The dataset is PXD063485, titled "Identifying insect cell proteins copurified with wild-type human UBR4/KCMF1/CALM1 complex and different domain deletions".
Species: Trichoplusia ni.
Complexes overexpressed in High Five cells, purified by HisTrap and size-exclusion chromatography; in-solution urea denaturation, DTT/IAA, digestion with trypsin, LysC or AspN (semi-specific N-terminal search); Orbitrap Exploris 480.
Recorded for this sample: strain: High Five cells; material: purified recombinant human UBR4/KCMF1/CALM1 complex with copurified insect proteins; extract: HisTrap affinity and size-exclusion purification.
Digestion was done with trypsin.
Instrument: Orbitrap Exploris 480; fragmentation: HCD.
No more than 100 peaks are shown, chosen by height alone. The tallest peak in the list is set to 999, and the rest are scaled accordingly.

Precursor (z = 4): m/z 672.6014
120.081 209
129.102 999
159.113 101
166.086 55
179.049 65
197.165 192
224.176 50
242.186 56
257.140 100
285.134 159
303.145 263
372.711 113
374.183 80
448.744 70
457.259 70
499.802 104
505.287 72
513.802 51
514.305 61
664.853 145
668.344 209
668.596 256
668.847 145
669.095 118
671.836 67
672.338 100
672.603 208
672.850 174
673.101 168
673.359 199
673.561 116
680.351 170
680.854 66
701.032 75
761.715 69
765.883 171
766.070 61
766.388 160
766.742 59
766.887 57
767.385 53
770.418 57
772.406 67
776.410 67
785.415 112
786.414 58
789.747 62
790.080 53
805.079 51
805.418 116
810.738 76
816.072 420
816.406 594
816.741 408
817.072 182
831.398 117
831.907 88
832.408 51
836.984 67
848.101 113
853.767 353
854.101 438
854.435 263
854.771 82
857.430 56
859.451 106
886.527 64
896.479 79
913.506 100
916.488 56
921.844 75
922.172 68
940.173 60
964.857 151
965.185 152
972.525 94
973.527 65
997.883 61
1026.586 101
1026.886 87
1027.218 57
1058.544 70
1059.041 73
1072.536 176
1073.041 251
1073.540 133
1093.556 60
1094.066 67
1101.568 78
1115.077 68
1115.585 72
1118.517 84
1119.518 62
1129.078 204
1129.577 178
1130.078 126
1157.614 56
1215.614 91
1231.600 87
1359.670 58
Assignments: y1 +F at 166.086; y2 +H at 303.145; y3 +A at 374.183; y6++ +RLT at 372.711; y7 +D at 859.451; y8 +I at 972.525; y9 +E at 1101.568; y10 +N at 1215.614; y11++ +L at 664.853; y13++ +SD at 765.883; y14++ +M at 831.398; y21+++ at 816.072; y22+++ +I at 853.767; b2 +KI at 242.186; b8 at 913.506; b8++ at 457.259; b9 +I at 1026.586; b9++ at 513.802; b12++ +MSD at 680.351; y2-H2O at 285.134; b2-H2O at 224.176; b8-NH3 at 896.479; b8-NH3++ at 448.744; b9-NH3++ at 505.287; precursor-NH3++++ at 668.344; precursor++++ at 672.603; imm F at 120.081; b9++ isotope at 514.305; precursor-NH3++++ isotope at 668.596; precursor-NH3++++ 2nd isotope at 668.847; precursor-NH3++++ 3rd isotope at 669.095; precursor++++ isotope at 672.850; precursor++++ 2nd isotope at 673.101; b12++ isotope at 680.854; y13++ isotope at 766.388; y13++ 2nd isotope at 766.887; y13++ 3rd isotope at 767.385; y21+++ isotope at 816.406; y21+++ 2nd isotope at 816.741; y21+++ 3rd isotope at 817.072; y14++ isotope at 831.907; y14++ 2nd isotope at 832.408; y22+++ isotope at 854.101; y22+++ 2nd isotope at 854.435; y22+++ 3rd isotope at 854.771; y8 isotope at 973.527
Best candidate: KIGTRVEEIMSDLNEIDRLTAHF
Assignment confidence: confident
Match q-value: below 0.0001 | From protein: Cleavage and polyadenylation specificity factor subunit 1 (LOC113499249, A0A7E5W4M1) | Position in protein: 1441-1463 | Measured neutral mass: 2686.376 Da